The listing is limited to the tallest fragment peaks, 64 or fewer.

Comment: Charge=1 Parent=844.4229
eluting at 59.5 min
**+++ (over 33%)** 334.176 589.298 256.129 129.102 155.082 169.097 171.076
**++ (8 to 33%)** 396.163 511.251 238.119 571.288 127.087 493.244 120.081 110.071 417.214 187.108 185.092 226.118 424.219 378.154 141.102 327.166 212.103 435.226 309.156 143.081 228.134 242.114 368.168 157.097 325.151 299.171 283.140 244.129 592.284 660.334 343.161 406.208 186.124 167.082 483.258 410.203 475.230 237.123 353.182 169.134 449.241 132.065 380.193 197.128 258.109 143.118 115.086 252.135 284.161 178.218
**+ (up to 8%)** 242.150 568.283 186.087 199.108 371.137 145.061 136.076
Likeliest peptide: SPAPGTPAF
Match confidence: 99%
Other candidates: n/a
Mass error: +3.5 ppm
Explained intensity: 45%
Bonds covered: 6 of 8
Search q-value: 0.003
Protein: IgG receptor FcRn large subunit p51 (FCGRT, P55899)
Protein positions: 39-47
Protein's organism: Homo sapiens
Measured neutral mass: 843.416 Da
Order taken from the database: S1-P2, A8-F9
Peak labels: 237.12 (y2); 334.18 (y3); 435.23 (y4); 589.30 (y6); 660.33 (y7); 185.09 (b2); 256.13 (b3); 353.18 (b4); 410.20 (b5); 511.25 (b6); 417.21 (y4-H2O); 571.29 (y6-H2O); 493.24 (b6-H2O); 157.10 (a2); 228.13 (a3); 483.26 (a6); 226.12 (int APG); 327.17 (int APGT); 424.22 (int PAPGT); 120.08 (imm F)

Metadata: Sample origin: Homo sapiens. Sample conditions: extract: HLA-I bound peptides (immunoprecipitation). Peptides analyzed as is, no protease digest. Tandem mass spectra were obtained on Orbitrap Fusion Lumos by means of HCD fragmentation.